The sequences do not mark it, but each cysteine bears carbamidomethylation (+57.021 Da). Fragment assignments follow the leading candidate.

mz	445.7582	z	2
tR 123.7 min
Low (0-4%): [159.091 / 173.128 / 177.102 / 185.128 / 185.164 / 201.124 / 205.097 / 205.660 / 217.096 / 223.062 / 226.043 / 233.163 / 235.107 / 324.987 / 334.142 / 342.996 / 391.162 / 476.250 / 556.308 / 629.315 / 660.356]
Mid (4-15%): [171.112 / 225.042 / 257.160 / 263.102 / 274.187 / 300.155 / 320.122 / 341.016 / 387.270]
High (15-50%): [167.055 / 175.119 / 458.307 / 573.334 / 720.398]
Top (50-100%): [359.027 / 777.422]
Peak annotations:
  175.119 y1 +R
  274.187 y2 +V
  387.270 y3 +L
  458.307 y4 +A
  573.334 y5 +D
  720.398 y6 +F
  777.422 y7 +G
  171.112 b2 +LG
  257.160 y2-17
  556.308 y5-17
  177.102 int(GF-28)
  185.128 int(AL)
  205.097 int(GF)
  235.107 int(FD-28)
  263.102 int(FD)
  300.155 int(DAL)
  320.122 int(GFD)
  391.162 int(GFDA)
Best candidate: LGFDALVR
Certainty: near certain
Other candidates: none close
Mods: none; Chemical formula: C41H67N11O11; Backbone bonds with an ion: 7 of 7; From protein: Imidazole glycerol phosphate synthase subunit HisH 1 (hisH1, Q9HU42); Taxon: Pseudomonas aeruginosa

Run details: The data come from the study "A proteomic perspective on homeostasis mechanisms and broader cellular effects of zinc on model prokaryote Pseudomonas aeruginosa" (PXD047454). The sample under study is from Pseudomonas aeruginosa PAO1. Conditions of this sample: material: cells; medium: M9 minimal medium; time: 16 h (mid-log phase). Digestion of the proteins employed trypsin. The measurements were made on Q Exactive.